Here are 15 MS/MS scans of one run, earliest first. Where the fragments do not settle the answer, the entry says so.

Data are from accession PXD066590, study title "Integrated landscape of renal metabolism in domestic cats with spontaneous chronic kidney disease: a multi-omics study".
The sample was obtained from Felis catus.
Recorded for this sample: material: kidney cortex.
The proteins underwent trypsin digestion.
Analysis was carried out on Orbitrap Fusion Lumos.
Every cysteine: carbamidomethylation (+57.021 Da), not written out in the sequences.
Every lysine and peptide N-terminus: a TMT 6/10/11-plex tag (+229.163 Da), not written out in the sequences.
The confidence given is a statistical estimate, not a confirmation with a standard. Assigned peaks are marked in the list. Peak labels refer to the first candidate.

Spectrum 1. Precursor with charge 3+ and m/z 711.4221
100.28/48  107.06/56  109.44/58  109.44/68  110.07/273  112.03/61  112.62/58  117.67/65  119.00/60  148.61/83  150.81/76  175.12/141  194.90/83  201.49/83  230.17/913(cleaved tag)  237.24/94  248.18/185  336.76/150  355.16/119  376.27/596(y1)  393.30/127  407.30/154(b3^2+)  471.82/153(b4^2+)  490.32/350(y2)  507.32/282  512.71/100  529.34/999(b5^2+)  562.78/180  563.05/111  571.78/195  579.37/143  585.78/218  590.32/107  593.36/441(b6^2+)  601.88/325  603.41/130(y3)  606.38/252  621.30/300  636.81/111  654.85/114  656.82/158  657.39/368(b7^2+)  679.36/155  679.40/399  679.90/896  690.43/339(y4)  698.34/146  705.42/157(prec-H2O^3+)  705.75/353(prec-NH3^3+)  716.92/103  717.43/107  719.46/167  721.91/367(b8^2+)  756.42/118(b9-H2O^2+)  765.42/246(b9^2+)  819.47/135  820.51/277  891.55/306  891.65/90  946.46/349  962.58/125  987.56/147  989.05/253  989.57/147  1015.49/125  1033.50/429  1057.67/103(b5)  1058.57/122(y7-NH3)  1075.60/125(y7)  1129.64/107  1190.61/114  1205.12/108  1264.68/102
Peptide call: KIIEDQQESLNK (confidence 0.99)

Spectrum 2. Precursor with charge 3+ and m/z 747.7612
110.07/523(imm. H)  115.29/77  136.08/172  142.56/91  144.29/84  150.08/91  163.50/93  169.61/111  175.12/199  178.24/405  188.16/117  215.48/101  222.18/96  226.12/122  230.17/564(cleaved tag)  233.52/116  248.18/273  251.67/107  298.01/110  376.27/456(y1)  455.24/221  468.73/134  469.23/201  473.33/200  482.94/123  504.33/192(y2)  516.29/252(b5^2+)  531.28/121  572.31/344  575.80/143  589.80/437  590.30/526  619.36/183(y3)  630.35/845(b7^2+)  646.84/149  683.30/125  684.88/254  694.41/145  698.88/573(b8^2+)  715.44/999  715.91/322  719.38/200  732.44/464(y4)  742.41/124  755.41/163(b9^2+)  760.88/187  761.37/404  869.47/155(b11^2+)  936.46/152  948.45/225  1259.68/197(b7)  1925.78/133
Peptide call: KEAEDLDHLIDQK (confidence 0.99)

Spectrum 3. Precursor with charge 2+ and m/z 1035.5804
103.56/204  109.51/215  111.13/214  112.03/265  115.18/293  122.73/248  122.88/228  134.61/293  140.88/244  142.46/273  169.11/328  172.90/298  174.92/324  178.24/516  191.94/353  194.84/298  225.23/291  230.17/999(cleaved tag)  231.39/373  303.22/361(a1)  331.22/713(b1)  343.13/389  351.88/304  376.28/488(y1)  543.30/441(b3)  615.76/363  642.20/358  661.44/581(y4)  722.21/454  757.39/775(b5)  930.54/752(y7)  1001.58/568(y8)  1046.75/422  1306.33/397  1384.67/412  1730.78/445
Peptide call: TPDVDVNVAGPDATLK (confidence 0.90)

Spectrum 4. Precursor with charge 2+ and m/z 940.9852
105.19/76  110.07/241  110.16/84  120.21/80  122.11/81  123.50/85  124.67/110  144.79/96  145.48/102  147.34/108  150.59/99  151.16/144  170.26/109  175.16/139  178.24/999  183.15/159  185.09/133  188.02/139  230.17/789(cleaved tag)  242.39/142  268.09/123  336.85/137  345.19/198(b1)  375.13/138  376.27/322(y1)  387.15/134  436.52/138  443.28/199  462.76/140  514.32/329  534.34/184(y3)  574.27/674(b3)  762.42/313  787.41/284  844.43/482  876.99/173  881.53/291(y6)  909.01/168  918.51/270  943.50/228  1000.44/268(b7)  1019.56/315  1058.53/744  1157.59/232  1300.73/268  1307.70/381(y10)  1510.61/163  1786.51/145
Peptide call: DNDPDVDLFSGTK (confidence 0.90)

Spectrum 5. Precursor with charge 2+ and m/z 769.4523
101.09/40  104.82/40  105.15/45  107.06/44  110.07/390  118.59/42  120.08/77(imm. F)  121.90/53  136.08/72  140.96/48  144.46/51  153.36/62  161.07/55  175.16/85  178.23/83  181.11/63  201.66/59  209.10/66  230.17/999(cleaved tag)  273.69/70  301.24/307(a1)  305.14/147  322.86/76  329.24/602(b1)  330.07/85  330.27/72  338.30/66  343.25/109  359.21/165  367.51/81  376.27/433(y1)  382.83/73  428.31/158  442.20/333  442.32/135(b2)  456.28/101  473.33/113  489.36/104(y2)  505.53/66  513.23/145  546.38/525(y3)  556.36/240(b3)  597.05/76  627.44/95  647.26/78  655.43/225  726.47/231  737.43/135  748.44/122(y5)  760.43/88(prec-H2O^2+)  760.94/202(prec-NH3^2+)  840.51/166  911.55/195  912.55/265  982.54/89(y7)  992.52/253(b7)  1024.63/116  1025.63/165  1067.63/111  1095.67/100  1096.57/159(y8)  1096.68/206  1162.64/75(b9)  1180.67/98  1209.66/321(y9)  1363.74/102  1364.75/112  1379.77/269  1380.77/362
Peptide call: VLNSFSDGLK (confidence 0.99)

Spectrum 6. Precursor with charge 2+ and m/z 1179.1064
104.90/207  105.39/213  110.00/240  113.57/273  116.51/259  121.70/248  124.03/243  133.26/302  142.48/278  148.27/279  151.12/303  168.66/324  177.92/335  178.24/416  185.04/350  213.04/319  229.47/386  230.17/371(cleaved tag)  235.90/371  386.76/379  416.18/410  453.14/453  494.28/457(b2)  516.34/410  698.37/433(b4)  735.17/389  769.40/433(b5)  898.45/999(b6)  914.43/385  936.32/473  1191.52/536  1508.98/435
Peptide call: TYFGAEPQSVNFVGASGQIR (confidence 0.60)

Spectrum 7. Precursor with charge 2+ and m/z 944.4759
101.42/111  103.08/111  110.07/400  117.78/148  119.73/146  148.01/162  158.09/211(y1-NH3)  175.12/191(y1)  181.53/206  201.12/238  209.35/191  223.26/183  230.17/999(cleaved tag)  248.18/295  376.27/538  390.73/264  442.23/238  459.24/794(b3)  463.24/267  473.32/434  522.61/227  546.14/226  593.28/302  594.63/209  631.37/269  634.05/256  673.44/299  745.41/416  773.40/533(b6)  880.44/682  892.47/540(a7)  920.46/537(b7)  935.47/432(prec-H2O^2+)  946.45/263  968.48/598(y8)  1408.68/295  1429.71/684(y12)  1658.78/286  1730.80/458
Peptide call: GGDVSQFPYVEFTGR (confidence 0.90)

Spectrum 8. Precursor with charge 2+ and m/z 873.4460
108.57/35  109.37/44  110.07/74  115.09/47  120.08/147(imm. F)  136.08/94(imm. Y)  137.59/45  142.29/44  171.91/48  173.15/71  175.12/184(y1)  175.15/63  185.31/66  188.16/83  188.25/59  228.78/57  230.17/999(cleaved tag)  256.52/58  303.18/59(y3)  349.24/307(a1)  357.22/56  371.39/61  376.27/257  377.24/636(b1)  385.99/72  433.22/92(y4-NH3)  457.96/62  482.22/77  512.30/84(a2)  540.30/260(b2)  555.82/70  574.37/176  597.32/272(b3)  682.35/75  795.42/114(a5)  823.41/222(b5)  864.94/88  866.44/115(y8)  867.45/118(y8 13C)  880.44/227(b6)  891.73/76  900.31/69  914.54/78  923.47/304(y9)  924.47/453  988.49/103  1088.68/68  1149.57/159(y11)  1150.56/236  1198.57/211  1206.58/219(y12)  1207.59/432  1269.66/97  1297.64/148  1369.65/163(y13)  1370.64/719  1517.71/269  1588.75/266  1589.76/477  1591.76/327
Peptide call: FYGPEGPYGVFAGR (confidence 0.99)

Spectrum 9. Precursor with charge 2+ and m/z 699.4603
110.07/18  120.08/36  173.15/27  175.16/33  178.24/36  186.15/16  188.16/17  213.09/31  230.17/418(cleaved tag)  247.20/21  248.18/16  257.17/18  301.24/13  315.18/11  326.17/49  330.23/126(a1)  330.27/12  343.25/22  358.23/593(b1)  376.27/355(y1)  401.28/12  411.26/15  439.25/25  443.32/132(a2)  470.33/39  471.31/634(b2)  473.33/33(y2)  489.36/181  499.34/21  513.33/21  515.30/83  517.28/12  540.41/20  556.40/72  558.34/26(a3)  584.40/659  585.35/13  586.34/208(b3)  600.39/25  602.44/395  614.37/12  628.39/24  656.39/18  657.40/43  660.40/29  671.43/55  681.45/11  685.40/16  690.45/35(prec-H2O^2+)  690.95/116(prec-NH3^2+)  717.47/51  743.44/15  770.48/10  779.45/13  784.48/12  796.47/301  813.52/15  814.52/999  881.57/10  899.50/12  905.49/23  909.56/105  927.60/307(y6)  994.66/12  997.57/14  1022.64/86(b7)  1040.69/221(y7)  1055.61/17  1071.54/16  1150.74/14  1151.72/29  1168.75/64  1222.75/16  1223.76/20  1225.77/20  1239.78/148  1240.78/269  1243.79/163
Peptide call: QLDLLLPK (confidence 0.75)

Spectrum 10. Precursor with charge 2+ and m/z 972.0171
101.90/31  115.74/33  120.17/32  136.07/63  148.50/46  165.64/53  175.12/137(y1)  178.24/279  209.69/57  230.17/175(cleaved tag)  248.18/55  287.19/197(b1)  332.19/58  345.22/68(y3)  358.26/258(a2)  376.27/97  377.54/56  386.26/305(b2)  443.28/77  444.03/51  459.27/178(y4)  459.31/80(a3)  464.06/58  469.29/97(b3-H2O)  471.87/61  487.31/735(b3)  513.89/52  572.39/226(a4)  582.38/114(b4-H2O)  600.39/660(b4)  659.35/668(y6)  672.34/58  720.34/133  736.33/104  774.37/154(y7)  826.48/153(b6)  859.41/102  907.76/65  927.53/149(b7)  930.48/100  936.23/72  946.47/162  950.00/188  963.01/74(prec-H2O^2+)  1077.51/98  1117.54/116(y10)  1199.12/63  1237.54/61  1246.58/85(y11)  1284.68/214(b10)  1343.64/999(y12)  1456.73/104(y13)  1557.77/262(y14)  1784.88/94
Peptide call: GVTLPETIEDAENLGR (confidence 0.99)

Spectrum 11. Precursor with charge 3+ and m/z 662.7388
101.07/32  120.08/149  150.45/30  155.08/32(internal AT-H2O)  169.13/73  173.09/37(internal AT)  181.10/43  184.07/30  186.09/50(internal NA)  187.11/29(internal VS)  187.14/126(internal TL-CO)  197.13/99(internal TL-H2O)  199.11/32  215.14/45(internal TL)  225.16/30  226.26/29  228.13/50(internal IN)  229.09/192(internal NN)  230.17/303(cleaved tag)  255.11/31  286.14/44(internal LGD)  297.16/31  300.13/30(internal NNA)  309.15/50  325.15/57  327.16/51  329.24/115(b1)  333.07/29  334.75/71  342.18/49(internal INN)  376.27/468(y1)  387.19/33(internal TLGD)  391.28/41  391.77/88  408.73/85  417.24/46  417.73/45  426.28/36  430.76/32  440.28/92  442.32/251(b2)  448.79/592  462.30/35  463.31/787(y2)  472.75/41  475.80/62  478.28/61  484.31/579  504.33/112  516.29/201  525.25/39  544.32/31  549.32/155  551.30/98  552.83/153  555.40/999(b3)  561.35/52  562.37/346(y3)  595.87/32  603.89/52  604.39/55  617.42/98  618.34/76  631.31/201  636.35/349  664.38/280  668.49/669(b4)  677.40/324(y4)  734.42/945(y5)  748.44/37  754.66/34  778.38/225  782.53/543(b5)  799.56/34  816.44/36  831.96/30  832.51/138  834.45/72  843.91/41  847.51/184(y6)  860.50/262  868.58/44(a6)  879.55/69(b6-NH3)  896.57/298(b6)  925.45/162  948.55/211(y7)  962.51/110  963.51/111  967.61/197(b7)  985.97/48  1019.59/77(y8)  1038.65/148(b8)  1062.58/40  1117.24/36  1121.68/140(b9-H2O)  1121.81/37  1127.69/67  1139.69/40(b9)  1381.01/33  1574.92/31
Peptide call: VLLINNAATLGDVSK (confidence 0.99)

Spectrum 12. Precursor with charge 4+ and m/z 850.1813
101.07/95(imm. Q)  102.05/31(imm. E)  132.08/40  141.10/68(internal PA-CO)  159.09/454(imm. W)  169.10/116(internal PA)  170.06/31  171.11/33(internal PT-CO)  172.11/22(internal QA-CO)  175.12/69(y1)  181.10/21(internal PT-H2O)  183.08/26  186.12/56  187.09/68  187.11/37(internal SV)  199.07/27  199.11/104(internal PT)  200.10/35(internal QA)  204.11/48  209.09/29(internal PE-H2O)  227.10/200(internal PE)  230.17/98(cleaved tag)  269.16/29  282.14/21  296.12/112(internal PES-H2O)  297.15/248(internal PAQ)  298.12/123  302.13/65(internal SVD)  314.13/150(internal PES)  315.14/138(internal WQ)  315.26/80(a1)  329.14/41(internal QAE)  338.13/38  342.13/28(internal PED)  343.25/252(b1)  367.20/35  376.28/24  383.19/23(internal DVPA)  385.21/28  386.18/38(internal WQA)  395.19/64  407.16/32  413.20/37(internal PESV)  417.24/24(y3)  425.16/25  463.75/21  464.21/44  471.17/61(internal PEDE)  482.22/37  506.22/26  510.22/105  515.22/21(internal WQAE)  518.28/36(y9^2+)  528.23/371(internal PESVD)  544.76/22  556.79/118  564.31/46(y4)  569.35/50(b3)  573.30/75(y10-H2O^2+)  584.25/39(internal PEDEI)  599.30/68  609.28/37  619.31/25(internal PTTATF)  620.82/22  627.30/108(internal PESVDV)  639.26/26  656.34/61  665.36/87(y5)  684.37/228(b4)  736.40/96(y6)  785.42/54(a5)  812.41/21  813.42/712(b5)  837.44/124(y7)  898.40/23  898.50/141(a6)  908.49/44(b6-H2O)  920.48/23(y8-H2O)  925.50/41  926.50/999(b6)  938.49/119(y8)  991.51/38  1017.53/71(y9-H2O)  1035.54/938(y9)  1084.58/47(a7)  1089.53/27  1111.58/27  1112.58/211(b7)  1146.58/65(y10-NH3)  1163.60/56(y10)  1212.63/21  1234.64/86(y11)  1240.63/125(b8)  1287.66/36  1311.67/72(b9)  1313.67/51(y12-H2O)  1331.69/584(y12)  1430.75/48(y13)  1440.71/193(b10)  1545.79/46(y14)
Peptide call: IPEDEIWQAEPESVDVPAQPTTATFLER (confidence 0.99)

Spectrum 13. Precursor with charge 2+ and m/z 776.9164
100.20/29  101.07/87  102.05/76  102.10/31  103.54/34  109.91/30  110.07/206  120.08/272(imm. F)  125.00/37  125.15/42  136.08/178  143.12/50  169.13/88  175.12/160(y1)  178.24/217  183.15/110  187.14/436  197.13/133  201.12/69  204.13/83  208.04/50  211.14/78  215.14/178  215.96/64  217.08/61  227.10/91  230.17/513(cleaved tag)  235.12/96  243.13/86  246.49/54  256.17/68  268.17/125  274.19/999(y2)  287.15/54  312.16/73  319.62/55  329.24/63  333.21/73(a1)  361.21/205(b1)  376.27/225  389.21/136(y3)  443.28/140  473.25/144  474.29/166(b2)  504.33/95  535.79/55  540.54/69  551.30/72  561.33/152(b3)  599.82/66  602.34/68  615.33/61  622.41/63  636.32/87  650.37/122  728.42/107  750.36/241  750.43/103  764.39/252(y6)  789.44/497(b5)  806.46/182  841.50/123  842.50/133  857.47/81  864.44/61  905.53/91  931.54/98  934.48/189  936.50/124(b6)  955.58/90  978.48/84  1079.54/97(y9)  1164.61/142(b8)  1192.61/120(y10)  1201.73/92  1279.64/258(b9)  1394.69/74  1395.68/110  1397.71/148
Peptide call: MLSLDFLDDVR (confidence 0.99)

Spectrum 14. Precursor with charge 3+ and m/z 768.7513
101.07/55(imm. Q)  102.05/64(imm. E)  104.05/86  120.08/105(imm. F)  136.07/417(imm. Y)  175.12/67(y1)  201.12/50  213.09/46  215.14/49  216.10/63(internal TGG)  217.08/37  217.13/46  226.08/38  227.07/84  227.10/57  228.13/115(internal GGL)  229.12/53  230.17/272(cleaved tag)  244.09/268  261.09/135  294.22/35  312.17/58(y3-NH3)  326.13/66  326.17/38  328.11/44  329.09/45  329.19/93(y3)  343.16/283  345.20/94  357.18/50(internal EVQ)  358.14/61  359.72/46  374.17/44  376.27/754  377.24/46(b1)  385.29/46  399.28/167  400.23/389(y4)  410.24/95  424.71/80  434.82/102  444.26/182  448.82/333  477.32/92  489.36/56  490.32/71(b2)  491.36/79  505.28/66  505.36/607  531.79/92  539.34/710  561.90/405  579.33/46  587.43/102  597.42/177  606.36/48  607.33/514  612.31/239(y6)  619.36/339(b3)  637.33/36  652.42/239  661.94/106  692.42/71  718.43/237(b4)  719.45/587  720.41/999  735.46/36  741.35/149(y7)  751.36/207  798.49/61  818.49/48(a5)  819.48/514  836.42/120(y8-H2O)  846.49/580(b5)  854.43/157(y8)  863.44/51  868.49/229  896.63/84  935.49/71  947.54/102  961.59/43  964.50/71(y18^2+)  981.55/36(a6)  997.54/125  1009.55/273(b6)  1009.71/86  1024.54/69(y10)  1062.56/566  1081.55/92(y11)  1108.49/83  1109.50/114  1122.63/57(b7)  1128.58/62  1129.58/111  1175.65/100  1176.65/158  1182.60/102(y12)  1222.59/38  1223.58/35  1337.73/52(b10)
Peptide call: FLEVQYLTGGLIEPDAPGR (confidence 0.99)
Apparently also in the isolation window: DVYIVQDLMETDLYK, charge 3, m/z 768.41; its peaks: 376.27 [y1], 444.26 [b2], 539.34 [y2], 607.33 [b3], 652.42 [y3], 720.41 [b4], 819.48 [b5], 868.49 [y5], 947.54 [b6], 997.54 [y6], 1062.56 [b7], 1175.65 [b8]

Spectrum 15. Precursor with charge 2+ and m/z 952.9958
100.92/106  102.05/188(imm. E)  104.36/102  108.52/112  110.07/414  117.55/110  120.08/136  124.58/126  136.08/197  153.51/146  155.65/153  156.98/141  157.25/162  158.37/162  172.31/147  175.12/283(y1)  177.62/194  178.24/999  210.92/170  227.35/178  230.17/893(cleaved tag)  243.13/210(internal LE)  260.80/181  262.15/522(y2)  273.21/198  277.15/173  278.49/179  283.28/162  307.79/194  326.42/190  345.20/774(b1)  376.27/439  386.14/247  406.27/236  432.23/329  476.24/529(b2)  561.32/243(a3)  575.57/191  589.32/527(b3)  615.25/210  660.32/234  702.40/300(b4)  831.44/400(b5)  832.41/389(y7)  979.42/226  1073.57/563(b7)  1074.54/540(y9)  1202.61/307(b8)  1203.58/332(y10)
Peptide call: DMLLELEEQLAESR (confidence 0.99)